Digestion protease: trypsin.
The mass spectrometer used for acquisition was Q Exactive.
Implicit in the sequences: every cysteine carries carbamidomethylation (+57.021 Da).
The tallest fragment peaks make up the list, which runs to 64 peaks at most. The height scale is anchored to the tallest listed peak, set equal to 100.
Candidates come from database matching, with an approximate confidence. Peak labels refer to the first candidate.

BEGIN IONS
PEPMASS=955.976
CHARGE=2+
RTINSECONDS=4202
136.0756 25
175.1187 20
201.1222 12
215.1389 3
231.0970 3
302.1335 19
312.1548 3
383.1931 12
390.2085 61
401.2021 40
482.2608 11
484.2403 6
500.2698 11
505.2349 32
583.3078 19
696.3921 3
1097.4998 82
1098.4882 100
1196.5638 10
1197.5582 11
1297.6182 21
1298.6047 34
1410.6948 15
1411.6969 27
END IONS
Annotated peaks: 136.0756 Y immonium | 175.1187 y1 | 201.1222 b2 | 215.1389 internal IT | 231.0970 internal TE | 302.1335 internal TEA | 312.1548 b3-18 | 383.1931 b4-18 | 390.2085 y3 | 401.2021 b4 | 482.2608 b5-18 | 500.2698 b5 | 505.2349 y4 | 696.3921 b7-18 | 1098.4882 y9 | 1197.5582 y10 | 1298.6047 y11 | 1411.6969 y12
Assignment: VTEAVITVPAYFN(+0.98)DSQR
Probability correct: 85%
Alternatives: VTEAVITVPAYFNDSQR via the M+1 peak [5%]
The extra dalton could be deamidation or an isotope peak.
Molecular formula: C85H131N21O29
Calculated monoisotopic mass: 1909.9422 Da
Matched intensity: 74%
Bonds covered: 9 of 16
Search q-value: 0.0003
Residues whose order the peaks leave open: V1-T2, E3-A4, P9-N13, S15-Q16